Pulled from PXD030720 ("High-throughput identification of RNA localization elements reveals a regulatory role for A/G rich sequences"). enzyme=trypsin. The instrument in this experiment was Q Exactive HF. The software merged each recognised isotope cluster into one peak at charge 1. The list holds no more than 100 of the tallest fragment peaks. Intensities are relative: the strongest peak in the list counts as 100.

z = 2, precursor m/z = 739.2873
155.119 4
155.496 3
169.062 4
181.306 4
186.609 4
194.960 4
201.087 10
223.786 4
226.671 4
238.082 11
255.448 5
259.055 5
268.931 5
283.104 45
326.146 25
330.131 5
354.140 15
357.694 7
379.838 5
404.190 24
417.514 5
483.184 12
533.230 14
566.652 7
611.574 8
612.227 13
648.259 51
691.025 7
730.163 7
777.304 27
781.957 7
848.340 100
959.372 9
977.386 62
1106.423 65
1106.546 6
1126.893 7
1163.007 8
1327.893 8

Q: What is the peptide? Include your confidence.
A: EGGGAEEAEDEGGDR
Certainty: confident
Alternatives: none close

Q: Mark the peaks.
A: y4 at 404.19, y5 at 533.23, y6 at 648.26, y7 at 777.30, y8 at 848.34, y9 at 977.39, y10 at 1106.42, y9-18 at 959.37, b2-18 at 169.06, b4-18 at 283.10, b5-18 at 354.14, b6-18 at 483.18, b7-18 at 612.23, internal-AE at 201.09, internal-AEE at 330.13

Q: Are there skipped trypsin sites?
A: There are none.